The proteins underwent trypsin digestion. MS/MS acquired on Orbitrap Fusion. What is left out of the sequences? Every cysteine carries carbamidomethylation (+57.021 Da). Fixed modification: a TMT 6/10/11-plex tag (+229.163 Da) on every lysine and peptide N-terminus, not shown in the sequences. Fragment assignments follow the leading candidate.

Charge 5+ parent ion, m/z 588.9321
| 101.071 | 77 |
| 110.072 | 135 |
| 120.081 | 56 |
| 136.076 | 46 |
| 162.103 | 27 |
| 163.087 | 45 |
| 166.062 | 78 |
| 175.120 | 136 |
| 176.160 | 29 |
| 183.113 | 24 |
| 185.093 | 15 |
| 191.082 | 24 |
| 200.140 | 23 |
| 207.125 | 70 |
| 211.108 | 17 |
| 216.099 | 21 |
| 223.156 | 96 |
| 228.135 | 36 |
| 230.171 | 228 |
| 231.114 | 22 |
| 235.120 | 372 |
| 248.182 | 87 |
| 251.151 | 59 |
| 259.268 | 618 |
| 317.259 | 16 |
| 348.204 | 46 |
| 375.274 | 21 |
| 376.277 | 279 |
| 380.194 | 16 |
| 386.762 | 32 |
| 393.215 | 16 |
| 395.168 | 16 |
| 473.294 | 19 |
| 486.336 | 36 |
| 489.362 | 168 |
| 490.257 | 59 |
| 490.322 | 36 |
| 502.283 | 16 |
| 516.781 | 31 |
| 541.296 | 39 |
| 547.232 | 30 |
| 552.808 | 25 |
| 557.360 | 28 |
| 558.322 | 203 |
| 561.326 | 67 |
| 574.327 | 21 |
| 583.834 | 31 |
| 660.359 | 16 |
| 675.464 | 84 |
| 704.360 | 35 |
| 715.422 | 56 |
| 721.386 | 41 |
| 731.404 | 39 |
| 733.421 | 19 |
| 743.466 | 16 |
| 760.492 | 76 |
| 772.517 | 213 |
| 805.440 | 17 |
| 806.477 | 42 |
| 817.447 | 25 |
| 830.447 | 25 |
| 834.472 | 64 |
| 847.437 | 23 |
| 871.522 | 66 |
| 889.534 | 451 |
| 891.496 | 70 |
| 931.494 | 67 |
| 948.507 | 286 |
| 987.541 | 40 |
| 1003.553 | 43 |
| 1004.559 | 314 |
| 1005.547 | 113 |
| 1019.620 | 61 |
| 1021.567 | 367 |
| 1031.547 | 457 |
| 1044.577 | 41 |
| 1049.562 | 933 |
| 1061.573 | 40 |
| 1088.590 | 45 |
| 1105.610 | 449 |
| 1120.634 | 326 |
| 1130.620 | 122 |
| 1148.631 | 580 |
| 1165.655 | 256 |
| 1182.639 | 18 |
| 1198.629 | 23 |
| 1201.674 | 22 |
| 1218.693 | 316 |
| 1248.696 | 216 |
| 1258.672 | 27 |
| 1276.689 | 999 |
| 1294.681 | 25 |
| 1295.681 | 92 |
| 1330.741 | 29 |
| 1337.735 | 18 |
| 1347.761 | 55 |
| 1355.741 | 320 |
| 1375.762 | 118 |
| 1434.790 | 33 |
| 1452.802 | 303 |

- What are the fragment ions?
  y1 = 175.120, y4 = 760.492, y5 = 889.534, y6 = 1004.559, y7 = 1105.610, y8 = 1218.693, y9 = 1355.741, y10 = 1452.802, b3 = 558.322, b4 = 721.386, b5 = 834.472, b6 = 891.496, b7 = 948.507, b8 = 1049.562, b9 = 1148.631, b10 = 1276.689, b11 = 1375.762, y4-NH3 = 743.466, y5-H2O = 871.522, y6-NH3 = 987.541, y7-NH3 = 1088.590, y8-NH3 = 1201.674, y9-H2O = 1337.735, y10-H2O = 1434.790, b3-NH3 = 541.296, b4-NH3 = 704.360, b5-NH3 = 817.447, b7-NH3 = 931.494, b8-H2O = 1031.547, b9-H2O = 1130.620, b10-H2O = 1258.672, a5 = 806.477, a8 = 1021.567, a9 = 1120.634, a10 = 1248.696, a11 = 1347.761, VQ-CO internal = 200.140, PH-CO internal = 207.125, GGT internal = 216.099, HI-CO internal = 223.156, VQ internal = 228.135, PH internal = 235.120, HI internal = 251.151, IPH internal = 348.204, KD internal = 473.294, N[Deamidated]ELK internal = 715.422, imm Q = 101.071, imm H = 110.072, imm Y = 136.076, tag ion = 230.171

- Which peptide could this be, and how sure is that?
  - RGDYLGGTVQVIPHITN[Deamidated]ELKDR (99%)

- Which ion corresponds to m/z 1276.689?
  For m/z 1276.689, the assignment is b10: the first 10 residues (RGDYLGGTVQ), charge 1+.

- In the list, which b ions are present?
  b3, b4, b5, b6, b7, b8, b9, b10 and b11.

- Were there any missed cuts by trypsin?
  2 in total, after R1 and K20.